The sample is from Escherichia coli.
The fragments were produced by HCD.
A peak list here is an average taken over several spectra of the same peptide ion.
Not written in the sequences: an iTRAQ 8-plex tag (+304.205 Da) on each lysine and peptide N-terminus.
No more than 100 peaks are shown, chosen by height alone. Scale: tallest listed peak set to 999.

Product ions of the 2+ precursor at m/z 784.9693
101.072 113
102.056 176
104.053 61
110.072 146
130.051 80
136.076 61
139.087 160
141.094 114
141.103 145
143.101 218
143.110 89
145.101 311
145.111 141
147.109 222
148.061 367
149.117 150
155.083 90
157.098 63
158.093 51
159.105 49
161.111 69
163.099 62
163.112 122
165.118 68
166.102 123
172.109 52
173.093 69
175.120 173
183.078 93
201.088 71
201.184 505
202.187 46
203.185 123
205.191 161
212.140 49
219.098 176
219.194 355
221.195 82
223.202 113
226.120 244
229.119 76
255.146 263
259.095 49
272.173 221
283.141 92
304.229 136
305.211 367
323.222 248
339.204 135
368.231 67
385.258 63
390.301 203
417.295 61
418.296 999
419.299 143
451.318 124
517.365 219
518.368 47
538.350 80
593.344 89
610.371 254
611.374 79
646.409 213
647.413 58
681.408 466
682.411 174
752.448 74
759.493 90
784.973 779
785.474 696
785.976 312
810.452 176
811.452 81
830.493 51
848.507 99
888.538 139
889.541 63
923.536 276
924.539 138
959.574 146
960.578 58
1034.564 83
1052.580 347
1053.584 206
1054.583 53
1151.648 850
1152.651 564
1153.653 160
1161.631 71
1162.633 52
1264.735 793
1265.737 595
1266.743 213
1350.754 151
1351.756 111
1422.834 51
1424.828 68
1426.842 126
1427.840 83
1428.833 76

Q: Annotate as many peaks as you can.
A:
y1 +R	175.120
y2 +P	272.173
y3 +L	385.258
y5 +PQ	610.371
y6 +A	681.408
y7 +E	810.452
y8 +L	923.536
y9 +E	1052.580
y10 +V	1151.648
b1 +I	418.296
b2 +V	517.365
b3 +E	646.409
b4 +L	759.493
b5 +E	888.538
b6 +A	959.574
y1-17	158.093
y2-17	255.146
y3-17	368.231
y5-17	593.344
y9-18	1034.564
a1	390.301
p^2	784.973
int. PQL	339.204
imm(Q)	101.072
imm(E)	102.056
cleaved tag	305.211
b1+i	419.299
b2+i	518.368
y5+i	611.374
b3+i	647.413
y6+i	682.411
p^2+i	785.474
p^2+2i	785.976
y7+i	811.452
b5+i	889.541
y8+i	924.539
b6+i	960.578
y9+i	1053.584
y9+2i	1054.583
y10+i	1152.651
y10+2i	1153.653

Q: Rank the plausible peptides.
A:
1. IVELEAPQLPR 99%

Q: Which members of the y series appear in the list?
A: y1, y2, y3, y5, y6, y7, y8, y9 and y10.

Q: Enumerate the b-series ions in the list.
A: b1, b2, b3, b4, b5 and b6.

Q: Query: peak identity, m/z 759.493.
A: m/z 759.493, ion b4, the first 4 residues (IVEL), charge 1+.

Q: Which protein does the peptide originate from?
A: D-methionine-binding lipoprotein MetQ (metQ, P28635), residues 179 to 189.